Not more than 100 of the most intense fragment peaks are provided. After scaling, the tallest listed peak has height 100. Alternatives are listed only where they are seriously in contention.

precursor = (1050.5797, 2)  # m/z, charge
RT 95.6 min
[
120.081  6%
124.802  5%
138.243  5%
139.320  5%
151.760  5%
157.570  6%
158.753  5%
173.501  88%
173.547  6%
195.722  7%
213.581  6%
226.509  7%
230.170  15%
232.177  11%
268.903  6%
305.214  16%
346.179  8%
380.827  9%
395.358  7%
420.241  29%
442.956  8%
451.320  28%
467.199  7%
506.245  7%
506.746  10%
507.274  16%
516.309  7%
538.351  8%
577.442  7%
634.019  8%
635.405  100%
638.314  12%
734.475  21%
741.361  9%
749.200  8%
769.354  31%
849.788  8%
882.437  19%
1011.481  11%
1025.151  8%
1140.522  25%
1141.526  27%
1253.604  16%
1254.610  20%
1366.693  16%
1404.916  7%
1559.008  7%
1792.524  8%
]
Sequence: (tmtpro)-DSMMIEELLVPSK(tmtpro)
How sure: high, 99%
Close rivals: none close
Elemental formula: C80[13C]14H160N16[15N]4O28S2
Precursor error: -2.6 ppm
Matched intensity: 57%
Residues whose order the peaks leave open: none
What each peak is: 451.320: y1; 538.351: y2; 635.405: y3; 734.475: y4; 420.241: b1; 507.274: b2; 638.314: b3; 769.354: b4; 882.437: b5; 1011.481: b6; 1140.522: b7; 1253.604: b8; 1366.693: b9; 741.361: a4; 305.214: whole tag; 1141.526: b7 isotope; 1254.610: b8 isotope

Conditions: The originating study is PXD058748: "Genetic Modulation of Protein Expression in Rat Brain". Organism(s): Rattus norvegicus. Experimental condition: material: whole brain. Protease for the digest: trypsin. MS2 spectra: HCD, acquired on Orbitrap Fusion.